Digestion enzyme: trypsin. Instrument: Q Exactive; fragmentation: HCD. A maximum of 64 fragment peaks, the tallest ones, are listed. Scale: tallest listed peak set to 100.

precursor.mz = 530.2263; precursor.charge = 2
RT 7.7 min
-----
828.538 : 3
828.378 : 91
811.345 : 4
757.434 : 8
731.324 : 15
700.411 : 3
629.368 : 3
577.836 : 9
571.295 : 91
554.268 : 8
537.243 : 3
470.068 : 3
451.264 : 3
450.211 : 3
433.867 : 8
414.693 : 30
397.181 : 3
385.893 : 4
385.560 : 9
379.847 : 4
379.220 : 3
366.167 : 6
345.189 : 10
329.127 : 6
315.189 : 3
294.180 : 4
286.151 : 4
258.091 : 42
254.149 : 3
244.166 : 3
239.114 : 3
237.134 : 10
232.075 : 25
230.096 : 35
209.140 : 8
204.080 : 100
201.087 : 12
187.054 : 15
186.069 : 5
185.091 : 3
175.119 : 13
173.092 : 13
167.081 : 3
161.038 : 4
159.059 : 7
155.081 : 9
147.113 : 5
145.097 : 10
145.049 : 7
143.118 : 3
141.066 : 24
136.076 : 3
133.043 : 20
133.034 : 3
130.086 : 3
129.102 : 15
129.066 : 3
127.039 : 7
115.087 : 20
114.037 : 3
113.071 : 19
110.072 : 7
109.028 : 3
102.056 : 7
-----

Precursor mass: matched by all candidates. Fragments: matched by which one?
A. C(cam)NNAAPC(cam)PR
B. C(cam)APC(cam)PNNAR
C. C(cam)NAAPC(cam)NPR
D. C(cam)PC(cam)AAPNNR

B - C(cam)APC(cam)PNNAR. Ion matches (b and y): 2 for A, 10 for B, 2 for C and 5 for D.

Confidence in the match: 99%
Matched peaks: {"133.04": "a1", "175.12": "y1", "204.08": "a2", "230.10": "int. PC(cam)-CO", "232.08": "b2", "258.09": "int. PC(cam)", "286.15": "y5++", "329.13": "b3", "366.17": "y6++", "397.18": "int. PNNA", "414.69": "y7++", "450.21": "y8++", "554.27": "y5-NH3", "571.30": "y5", "731.32": "y6", "811.35": "y7-NH3", "828.38": "y7"}